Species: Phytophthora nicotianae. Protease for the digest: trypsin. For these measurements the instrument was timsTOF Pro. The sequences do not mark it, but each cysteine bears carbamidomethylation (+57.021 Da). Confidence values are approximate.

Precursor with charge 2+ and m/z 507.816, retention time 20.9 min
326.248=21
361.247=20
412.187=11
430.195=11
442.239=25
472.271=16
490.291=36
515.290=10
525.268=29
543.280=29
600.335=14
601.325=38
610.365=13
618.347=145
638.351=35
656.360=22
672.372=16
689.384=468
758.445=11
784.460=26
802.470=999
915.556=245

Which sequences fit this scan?
VLLAQETLK, firm, 99%

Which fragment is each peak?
[(361.247, "y3 +TLK"), (490.291, "y4 +E"), (618.347, "y5 +Q"), (689.384, "y6 +A"), (802.470, "y7 +L"), (915.556, "y8 +L"), (326.248, "b3 +VLL"), (600.335, "y5-H2O"), (601.325, "y5-NH3"), (784.460, "y7-H2O"), (430.195, "internal AQET")]

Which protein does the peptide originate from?
Uncharacterized protein (AM587_10010115, A0A0W8C600), residues 26 to 34 (other genes whose proteins hold it: 1).

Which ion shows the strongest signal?
The ion at m/z 802.470 is y7, corresponding to the last 7 residues (LAQETLK), charge 1+.

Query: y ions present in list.
y3, y4, y5, y6, y7 and y8.